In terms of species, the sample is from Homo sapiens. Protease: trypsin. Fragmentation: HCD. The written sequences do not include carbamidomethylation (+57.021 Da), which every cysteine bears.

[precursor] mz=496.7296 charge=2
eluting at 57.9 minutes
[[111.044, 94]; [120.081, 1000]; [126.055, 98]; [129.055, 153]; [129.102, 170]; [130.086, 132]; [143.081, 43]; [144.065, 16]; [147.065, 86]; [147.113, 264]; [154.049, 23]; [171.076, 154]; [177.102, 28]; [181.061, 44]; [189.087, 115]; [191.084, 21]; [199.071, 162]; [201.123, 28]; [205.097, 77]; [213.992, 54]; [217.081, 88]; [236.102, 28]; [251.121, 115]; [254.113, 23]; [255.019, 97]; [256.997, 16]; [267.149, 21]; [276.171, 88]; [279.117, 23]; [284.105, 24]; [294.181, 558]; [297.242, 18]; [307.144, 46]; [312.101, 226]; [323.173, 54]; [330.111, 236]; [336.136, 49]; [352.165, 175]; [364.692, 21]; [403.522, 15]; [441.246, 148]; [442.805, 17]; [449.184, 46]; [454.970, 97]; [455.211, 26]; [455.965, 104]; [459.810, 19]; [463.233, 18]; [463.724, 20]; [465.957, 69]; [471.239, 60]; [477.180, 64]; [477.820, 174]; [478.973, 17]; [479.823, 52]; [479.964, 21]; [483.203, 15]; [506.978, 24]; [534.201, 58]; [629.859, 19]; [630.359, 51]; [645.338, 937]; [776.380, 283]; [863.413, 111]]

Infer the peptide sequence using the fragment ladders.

The neutral mass is 991.445 Da for the 2+ precursor at m/z 496.7296.

y-ion ladder, read starting at the C-terminus, from H2O plus a proton (19.018):
y1 147.113: +128.095 = K
y2 294.181: +147.068 = F
y3 441.246: +147.065 = F
y5 645.338: +204.092 = possibly F + G
y6 776.380: +131.042 = M
y7 863.413: +87.033 = S
Delta mass, final y ion to intact peptide (MH+): 129.04 = E

These steps get as far as ESM<204.092>FFK, leaving the gaps open.

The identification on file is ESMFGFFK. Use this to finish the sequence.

204.092 = FG (calculated 204.090)
The whole peptide comes to 991.447 Da, against 991.445 measured.

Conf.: near certain, 99%
Matched peaks: imm(F) at 120.081 | y5 at 645.338 | y2 at 294.181 | y6 at 776.380 | y1 at 147.113 | b3-H2O at 330.111 | int FGF at 352.165 | y1-H2O at 129.102 | b2-H2O at 199.071 | y3 at 441.246 | y1-NH3 at 130.086 | int MF-CO at 251.121 | a2 at 189.087 | y7 at 863.413 | y2-H2O at 276.171 | b2 at 217.081 | int FG at 205.097 | b4-H2O at 477.180 | b5-H2O at 534.201 | y5²⁺ at 323.173 | int MFG at 336.136 | int FG-CO at 177.102 | int MF at 279.117 | int MFGF at 483.203